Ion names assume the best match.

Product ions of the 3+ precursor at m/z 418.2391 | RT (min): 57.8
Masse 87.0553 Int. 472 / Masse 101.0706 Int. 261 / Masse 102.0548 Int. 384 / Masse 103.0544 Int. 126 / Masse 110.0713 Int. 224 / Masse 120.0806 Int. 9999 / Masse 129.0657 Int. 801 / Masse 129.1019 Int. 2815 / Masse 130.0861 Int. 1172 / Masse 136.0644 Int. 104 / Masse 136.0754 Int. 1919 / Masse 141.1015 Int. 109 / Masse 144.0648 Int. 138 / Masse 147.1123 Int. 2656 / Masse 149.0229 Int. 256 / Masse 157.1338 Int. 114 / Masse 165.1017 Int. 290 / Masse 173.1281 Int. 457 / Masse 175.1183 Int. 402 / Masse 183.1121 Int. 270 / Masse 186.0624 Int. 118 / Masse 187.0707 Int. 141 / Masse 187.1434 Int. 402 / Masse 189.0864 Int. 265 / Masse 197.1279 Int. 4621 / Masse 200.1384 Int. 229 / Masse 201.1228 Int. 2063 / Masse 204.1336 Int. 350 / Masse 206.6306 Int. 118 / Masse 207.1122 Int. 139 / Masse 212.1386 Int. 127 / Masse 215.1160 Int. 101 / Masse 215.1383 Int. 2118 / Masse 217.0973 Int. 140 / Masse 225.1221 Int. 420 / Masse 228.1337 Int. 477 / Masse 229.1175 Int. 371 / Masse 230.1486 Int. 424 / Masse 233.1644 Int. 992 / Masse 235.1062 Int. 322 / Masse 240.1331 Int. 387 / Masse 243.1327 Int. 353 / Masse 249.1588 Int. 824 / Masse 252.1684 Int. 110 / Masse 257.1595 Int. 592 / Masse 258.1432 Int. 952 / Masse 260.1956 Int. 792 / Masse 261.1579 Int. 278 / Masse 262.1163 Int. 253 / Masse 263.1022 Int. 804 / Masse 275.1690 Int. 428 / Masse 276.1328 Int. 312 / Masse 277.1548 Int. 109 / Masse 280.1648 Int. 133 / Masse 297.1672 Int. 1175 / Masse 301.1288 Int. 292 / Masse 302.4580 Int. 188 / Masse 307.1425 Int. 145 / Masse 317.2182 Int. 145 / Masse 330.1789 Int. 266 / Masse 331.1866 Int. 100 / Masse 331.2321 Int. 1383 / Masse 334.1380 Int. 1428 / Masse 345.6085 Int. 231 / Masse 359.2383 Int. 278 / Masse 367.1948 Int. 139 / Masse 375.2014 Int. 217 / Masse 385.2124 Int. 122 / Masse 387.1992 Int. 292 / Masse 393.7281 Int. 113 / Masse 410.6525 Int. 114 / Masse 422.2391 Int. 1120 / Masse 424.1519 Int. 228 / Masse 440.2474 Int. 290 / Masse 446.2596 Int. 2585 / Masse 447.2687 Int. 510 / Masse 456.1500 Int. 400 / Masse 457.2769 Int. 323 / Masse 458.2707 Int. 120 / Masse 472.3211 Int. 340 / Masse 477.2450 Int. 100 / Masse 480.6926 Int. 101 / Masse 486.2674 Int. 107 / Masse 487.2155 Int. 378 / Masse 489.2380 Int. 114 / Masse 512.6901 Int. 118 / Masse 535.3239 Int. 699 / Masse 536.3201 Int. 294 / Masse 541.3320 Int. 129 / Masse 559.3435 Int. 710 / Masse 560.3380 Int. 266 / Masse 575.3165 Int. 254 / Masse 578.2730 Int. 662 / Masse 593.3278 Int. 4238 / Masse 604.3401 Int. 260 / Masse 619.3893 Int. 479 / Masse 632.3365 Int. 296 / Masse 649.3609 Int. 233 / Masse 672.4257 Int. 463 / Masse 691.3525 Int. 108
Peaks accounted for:
147.11 → y1 +K
275.17 → y2 +Q
422.24 → y3 +F
535.32 → y4 +L
649.36 → y5 +N
230.15 → b2 +TK
457.28 → b4 +LN
604.34 → b5 +F
129.10 → y1-18
130.09 → y1-17
257.16 → y2-18
258.14 → y2-17
632.34 → y5-17
212.14 → b2-18
440.25 → b4-17
375.20 → int. LNF
87.06 → Imm-N
101.07 → Imm-Q
120.08 → Imm-F
Leading candidate: TKLNFNLFQK
P(correct): 99%
Monoisotopic mass: 1251.6976 Da
Precursor neutral mass: 1251.695 Da
Stretches of unproven order: T1-K2, L3-N4

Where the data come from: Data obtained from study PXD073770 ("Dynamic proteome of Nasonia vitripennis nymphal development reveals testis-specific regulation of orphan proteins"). Species: Nasonia vitripennis. Proteolysis was carried out with trypsin. Spectra from Q Exactive HF.